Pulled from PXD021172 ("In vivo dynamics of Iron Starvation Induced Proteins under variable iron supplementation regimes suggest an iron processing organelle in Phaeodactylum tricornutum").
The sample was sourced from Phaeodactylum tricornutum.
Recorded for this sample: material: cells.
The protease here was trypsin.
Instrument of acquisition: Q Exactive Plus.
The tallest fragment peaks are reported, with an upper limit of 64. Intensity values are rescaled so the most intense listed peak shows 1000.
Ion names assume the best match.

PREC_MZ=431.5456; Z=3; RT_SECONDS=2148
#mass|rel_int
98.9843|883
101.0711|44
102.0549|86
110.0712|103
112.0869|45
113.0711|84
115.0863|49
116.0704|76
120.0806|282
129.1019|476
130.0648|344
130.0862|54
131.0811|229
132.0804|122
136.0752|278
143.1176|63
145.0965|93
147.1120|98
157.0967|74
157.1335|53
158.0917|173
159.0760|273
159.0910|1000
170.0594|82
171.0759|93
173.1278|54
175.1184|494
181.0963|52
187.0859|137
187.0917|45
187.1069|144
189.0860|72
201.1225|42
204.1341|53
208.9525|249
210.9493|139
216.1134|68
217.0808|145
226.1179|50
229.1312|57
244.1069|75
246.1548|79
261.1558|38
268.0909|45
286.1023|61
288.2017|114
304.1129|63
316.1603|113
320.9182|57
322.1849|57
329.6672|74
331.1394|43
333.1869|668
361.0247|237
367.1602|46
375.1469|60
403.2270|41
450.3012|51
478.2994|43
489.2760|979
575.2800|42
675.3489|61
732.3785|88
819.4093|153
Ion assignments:
immonium R-NH3	112.0869
GV-CO internal	129.1019
a2	131.0811
GV internal	157.0967
y1-NH3	158.0917
b2	159.0760
immonium W	159.0910
ST-H2O internal	171.0759
y1	175.1184
VS internal	187.1069
ST internal	189.0860
GW-CO internal	216.1134
TD internal	217.0808
y2-NH3	229.1312
GW internal	244.1069
y2	246.1548
STD-H2O internal	286.1023
STD internal	304.1129
y3-NH3	316.1603
y6-NH3++	329.6672
SGW internal	331.1394
y3	333.1869
b4	375.1469
y5	489.2760
y6	675.3489
y7	732.3785
y8	819.4093
Sequence: ASTDVSGWGVSAR (firm, 99%)
Molecular formula: C54H85N17O20
Mass error: -0.5 ppm
Bond coverage: 9 of 12
Organism: Phaeodactylum tricornutum
Observed mass: 1291.615 Da